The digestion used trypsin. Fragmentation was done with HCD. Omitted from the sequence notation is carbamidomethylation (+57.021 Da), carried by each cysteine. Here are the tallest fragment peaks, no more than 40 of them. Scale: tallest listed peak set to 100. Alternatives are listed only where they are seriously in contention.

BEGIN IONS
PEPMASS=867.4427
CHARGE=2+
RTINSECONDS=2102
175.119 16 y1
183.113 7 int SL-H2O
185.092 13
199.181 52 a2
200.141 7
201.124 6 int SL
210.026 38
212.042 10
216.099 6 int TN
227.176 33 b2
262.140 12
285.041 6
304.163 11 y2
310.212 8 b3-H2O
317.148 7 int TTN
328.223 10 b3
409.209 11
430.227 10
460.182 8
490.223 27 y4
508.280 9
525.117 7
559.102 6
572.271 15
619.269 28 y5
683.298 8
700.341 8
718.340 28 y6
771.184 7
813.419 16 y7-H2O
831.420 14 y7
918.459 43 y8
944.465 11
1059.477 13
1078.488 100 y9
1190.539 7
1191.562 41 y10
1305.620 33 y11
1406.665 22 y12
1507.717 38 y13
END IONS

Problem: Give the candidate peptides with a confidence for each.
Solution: LLTTNLCSLVEGEER (prob. 99%)

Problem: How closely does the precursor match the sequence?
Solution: Using the theoretical m/z of 867.4406, one obtains an error of +2.5 ppm.

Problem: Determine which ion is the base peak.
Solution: For m/z 1078.488, the assignment is y9: the last 9 residues (CSLVEGEER), charge 1+.

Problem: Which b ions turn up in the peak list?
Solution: b2 and b3.

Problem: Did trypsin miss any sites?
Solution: No missed cleavages.